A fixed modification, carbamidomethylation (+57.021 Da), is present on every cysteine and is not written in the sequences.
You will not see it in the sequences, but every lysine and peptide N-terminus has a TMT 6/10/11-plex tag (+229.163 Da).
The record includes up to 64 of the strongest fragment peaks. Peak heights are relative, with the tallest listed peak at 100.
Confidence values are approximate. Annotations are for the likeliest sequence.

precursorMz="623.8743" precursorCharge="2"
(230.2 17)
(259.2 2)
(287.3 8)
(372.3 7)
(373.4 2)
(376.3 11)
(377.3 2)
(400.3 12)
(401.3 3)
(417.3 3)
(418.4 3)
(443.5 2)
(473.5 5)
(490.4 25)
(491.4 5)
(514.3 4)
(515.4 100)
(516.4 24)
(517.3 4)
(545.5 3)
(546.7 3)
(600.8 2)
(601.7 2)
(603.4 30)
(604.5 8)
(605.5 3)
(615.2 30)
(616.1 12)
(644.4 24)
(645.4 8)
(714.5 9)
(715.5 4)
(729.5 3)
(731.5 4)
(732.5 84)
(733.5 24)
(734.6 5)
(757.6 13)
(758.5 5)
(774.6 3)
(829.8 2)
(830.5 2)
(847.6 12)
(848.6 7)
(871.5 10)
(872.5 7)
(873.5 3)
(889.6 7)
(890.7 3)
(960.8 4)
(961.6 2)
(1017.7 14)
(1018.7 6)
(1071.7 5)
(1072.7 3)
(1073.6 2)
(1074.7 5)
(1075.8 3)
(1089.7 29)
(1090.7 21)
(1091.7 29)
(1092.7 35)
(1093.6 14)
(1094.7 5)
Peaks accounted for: y1 +K (376.3) | y2 +N (490.4) | y3 +I (603.4) | y4 +E (732.5) | y5 +D (847.6) | y6 +L (960.8) | b1 +G (287.3) | b2 +L (400.3) | b3 +D (515.4) | b4 +E (644.4) | b5 +I (757.6) | b6 +N (871.5) | y2-NH3 (473.5) | y4-H2O (714.5) | y5-NH3 (830.5) | a1 (259.2) | a2 (372.3) | a5 (729.5) | p-H2O²⁺ (615.2) | y1+i (377.3) | b2+i (401.3) | y2+i (491.4) | b3+i (516.4) | y3+i (604.5) | b4+i (645.4) | y4+i (733.5) | b5+i (758.5) | y5+i (848.6) | b6+i (872.5) | y6+i (961.6)
Best hit: GLDEINK (99%)
PTMs: only the fixed ones; Theoretical neutral mass: 1245.7334 Da; Precursor mass error: +0.5 ppm; Intensity explained: 65%; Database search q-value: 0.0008; Termini: one end was not made by the enzyme

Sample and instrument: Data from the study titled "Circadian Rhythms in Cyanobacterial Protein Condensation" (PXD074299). The sample comes from Synechococcus elongatus PCC 7942 = FACHB-805. The sample: strain: PCC 7942; time: dawn; extract: soluble supernatant fraction. Cleaved with trypsin. Recorded with CID fragmentation (instrument: Orbitrap Fusion Lumos). Expect fragment mass errors of up to 0.5 m/z.